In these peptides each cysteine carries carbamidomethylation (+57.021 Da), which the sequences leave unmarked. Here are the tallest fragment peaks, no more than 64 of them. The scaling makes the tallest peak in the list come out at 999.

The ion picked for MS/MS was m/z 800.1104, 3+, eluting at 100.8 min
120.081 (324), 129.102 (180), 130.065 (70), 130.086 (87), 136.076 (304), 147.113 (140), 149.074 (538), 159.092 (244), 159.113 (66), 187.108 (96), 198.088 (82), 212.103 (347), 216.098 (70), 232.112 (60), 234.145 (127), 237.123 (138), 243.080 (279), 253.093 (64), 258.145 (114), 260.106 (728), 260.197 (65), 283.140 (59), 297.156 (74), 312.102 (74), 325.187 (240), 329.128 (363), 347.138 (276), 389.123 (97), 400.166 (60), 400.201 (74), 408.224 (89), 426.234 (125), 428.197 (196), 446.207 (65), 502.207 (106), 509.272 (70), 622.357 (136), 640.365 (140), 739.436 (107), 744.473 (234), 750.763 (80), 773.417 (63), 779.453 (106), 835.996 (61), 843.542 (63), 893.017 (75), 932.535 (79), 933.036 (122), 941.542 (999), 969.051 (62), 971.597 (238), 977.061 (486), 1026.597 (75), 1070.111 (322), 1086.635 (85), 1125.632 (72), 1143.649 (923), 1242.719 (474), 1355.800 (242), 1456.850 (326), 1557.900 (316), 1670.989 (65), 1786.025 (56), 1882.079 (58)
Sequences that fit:
1. MQSVAPNLTTLVGDQVGARLISK | very strong
Modified residues: none
Calculated monoisotopic mass: 2397.3050 Da
Share of listed intensity explained: 76%
Cleavages seen: 17 of 22
Protein match: Nucleolar protein 56 (LOC113494788, A0A7E5VL44)
Residues: 291-313
Order taken from the database: M1-Q2, G17-I21
Assignments:
147.113,y1
234.145,y2
744.473,y7
843.542,y8
971.597,y9
1086.635,y10
1143.649,y11
1242.719,y12
1355.800,y13
1456.850,y14
1557.900,y15
779.453,y15 2+
1670.989,y16
835.996,y16 2+
893.017,y17 2+
1882.079,y18
941.542,y18 2+
977.061,y19 2+
1026.597,y20 2+
1070.111,y21 2+
260.106,b2
347.138,b3
446.207,b4
129.102,y1-H2O
130.086,y1-NH3
1125.632,y11-H2O
932.535,y18-H2O 2+
933.036,y18-NH3 2+
243.080,b2-NH3
329.128,b3-H2O
428.197,b4-H2O
232.112,a2
159.113,internal SV-CO
187.108,internal SV
198.088,internal QS-H2O
212.103,internal PN
216.098,internal QS
258.145,internal SVA
283.140,internal APN
325.187,internal PNL
426.234,internal PNLT
640.365,internal PNLTTL

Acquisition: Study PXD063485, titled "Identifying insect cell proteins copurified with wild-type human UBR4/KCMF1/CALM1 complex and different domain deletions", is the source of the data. Sampled organism(s): Trichoplusia ni. Recorded for this sample: strain: High Five cells; material: purified recombinant human UBR4/KCMF1/CALM1 complex with copurified insect proteins; extract: HisTrap affinity and size-exclusion purification. Cleaved with trypsin. Data were collected with HCD fragmentation on Orbitrap Exploris 480.